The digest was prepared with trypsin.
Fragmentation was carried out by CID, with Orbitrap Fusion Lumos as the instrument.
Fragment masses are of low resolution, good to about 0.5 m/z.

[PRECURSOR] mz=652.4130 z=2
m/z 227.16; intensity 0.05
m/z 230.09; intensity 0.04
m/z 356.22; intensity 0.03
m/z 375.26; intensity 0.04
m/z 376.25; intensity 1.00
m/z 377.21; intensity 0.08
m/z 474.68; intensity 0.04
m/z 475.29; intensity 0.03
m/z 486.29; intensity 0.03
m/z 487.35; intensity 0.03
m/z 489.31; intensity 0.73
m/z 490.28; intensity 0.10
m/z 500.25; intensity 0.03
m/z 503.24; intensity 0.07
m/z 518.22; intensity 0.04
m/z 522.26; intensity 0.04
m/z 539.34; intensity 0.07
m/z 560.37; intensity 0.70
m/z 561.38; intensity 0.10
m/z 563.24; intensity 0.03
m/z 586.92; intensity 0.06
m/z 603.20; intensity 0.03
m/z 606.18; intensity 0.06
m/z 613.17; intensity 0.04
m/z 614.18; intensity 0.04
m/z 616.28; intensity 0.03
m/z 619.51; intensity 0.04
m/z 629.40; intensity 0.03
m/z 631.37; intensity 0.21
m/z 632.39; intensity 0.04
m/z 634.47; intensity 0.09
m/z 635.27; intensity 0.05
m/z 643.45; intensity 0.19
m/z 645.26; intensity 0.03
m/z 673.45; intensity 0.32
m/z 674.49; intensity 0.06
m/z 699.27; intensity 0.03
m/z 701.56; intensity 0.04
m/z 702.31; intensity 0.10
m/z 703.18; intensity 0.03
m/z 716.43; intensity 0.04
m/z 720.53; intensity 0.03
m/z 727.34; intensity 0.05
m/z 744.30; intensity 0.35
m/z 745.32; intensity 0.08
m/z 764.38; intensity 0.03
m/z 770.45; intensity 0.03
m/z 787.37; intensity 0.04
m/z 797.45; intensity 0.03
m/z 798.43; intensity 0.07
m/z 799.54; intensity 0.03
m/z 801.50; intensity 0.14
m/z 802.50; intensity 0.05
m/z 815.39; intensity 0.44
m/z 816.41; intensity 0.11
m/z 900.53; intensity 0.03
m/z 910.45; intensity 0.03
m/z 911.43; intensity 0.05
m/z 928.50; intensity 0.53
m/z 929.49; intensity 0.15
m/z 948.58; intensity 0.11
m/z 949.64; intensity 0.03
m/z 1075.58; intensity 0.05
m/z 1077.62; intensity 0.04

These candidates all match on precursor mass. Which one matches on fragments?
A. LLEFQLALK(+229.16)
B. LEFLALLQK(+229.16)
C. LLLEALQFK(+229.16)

Answer: A
Ion types: b and y; matched: 16 for A, 4 for B and 6 for C.

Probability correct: 99%
Peaks accounted for:
* 227.16 = b2
* 356.22 = b3
* 376.25 = y1
* 377.21 = y1 iso1
* 489.31 = y2
* 490.28 = y2 iso1
* 503.24 = b4
* 539.34 = y7 2+
* 560.37 = y3
* 561.38 = y3 iso1
* 631.37 = b5
* 632.39 = b5 iso1
* 643.45 = p-H2O 2+
* 673.45 = y4
* 674.49 = y4 iso1
* 716.43 = a6
* 727.34 = b6-NH3
* 744.30 = b6
* 745.32 = b6 iso1
* 797.45 = b7-H2O
* 798.43 = b7-NH3
* 799.54 = b7-NH3 iso1
* 801.50 = y5
* 802.50 = y5 iso1
* 815.39 = b7
* 816.41 = b7 iso1
* 900.53 = a8
* 910.45 = b8-H2O
* 911.43 = b8-NH3
* 928.50 = b8
* 929.49 = b8 iso1
* 948.58 = y6
* 949.64 = y6 iso1
* 1077.62 = y7